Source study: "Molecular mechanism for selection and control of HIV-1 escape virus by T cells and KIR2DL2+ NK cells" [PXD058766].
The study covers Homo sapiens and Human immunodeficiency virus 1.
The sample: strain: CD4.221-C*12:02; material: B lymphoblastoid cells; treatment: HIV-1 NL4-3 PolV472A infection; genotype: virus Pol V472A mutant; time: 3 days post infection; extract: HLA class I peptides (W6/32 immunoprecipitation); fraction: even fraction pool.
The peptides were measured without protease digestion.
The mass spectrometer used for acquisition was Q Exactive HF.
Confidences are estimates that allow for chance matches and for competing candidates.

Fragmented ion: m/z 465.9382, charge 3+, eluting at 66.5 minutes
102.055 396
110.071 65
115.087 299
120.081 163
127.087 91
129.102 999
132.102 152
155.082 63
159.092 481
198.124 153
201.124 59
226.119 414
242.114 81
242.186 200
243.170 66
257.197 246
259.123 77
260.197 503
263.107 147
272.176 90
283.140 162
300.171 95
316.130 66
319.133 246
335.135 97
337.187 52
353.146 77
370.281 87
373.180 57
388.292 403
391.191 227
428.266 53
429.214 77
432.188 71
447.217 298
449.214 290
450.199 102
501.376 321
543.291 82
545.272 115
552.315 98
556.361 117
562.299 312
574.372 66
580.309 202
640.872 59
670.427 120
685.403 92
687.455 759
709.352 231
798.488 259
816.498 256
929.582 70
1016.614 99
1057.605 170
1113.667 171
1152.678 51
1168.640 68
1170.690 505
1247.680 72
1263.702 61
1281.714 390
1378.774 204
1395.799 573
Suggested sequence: PQGPSLEWLKKL
P(correct): 99%
Formula: C66H106N16O17 | Calculated monoisotopic mass: 1394.7922 Da | Precursor mass error: +0.4 ppm | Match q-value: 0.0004 | Species: Homo sapiens | Observed mass: 1394.793 Da
Fragment ions:
mz,ion
132.102,y1
260.197,y2
388.292,y3
501.376,y4
687.455,y5
816.498,y6
929.582,y7
1016.614,y8
1113.667,y9
1170.690,y10
226.119,b2
283.140,b3
580.309,b6
709.352,b7
242.186,y2-H2O
243.170,y2-NH3
370.281,y3-H2O
670.427,y5-NH3
798.488,y6-H2O
1152.678,y10-H2O
1281.714,y11-NH3
640.872,y11-H2O(2+)
449.214,b5-H2O
450.199,b5-NH3
562.299,b6-H2O
1247.680,b11-NH3
198.124,a2
552.315,a6
1395.799,p
127.087,int GP-CO
155.082,int GP
201.124,int SL
242.114,int GPS
257.197,int KK
272.176,int WL-CO
300.171,int WL
316.130,int EW
428.266,int WLK
429.214,int LEW
556.361,int WLKK
102.055,immonium E
159.092,immonium W